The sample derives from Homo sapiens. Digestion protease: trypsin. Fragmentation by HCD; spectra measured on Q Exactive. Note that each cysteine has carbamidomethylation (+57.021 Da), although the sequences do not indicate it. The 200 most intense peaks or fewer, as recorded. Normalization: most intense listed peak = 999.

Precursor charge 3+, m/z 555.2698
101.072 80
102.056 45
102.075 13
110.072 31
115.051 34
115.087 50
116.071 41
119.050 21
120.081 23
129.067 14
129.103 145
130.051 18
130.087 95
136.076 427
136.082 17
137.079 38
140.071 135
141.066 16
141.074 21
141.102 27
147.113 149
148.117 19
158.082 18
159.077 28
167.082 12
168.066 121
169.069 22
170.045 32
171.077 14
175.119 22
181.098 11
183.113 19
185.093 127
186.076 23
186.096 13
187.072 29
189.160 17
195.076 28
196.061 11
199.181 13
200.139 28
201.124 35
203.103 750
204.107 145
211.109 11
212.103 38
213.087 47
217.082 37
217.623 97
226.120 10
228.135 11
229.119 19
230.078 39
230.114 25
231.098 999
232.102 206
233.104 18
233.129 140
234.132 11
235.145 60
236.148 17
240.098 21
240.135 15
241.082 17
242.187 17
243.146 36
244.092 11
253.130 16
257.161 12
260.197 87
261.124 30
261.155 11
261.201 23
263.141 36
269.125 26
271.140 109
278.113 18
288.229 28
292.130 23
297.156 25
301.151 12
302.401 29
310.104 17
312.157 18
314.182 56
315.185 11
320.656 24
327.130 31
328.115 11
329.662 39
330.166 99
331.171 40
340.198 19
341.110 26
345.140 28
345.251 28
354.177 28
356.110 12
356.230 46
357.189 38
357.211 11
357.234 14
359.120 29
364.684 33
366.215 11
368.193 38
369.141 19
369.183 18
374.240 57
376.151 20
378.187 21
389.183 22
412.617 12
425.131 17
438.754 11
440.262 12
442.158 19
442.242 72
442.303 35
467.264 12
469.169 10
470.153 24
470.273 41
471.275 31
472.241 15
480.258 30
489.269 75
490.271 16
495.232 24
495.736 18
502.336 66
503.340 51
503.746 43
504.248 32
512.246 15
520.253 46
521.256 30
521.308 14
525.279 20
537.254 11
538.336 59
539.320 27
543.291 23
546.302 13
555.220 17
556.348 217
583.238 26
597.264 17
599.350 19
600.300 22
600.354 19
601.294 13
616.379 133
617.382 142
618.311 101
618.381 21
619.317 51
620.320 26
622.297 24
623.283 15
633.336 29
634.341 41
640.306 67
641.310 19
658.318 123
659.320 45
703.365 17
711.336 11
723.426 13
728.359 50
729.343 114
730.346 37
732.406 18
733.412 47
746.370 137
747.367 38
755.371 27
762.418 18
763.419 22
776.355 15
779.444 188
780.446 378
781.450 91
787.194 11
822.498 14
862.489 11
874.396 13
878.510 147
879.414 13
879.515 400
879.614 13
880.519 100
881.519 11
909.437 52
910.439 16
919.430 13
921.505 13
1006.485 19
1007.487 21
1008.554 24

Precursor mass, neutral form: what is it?
1662.788 Da [(m/z − 1.00728) × 3].

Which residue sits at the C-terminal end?
K, that is, lysine.

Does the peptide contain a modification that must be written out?
Yes, it bears a diglycine remnant of ubiquitin on K2.

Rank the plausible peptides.
1. AK(gg)QTDPYQEDNLK (high)

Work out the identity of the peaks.
147.11: y1 +K | 260.20: y2 +L | 374.24: y3 +N | 489.27: y4 +D | 618.31: y5 +E | 746.37: y6 +Q | 909.44: y7 +Y | 1006.49: y8 +P | 503.75: y8++ | 314.18: b2 +AK(gg) | 442.24: b3 +Q | 543.29: b4 +T | 658.32: b5 +D | 329.66: b5++ | 755.37: b6 +P | 378.19: b6++ | 129.10: y1-H2O | 130.09: y1-NH3 | 242.19: y2-H2O | 356.23: y3-H2O | 357.21: y3-NH3 | 472.24: y4-NH3 | 600.30: y5-H2O | 728.36: y6-H2O | 729.34: y6-NH3 | 364.68: y6-H2O++ | 495.23: y8-NH3++ | 297.16: b2-NH3 | 525.28: b4-H2O | 263.14: b4-H2O++ | 640.31: b5-H2O | 320.66: b5-H2O++ | 369.18: b6-H2O++ | 327.13: int. QTD-H2O | 341.11: int. EDN-H2O | 345.14: int. QTD | 359.12: int. EDN | 376.15: int. DPY | 389.18: int. PYQ | 101.07: imm Q | 102.06: imm E | 136.08: imm Y | 102.08: imm Q 13C | 137.08: imm Y 13C | 148.12: y1 13C | 261.20: y2 13C | 315.19: b2 13C | 357.23: y3-H2O 13C | 490.27: y4 13C | 495.74: y8-NH3++ 13C | 504.25: y8++ 13C | 619.32: y5 13C | 620.32: y5 13C2 | 641.31: b5-H2O 13C | 659.32: b5 13C | 730.35: y6-NH3 13C | 747.37: y6 13C | 910.44: y7 13C | 1007.49: y8 13C

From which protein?
5-azacytidine-induced protein 2 (AZI2, Q9H6S1), residues 193 to 205.

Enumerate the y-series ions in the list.
y1, y2, y3, y4, y5, y6, y7 and y8.

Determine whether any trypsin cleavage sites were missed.
No site was missed.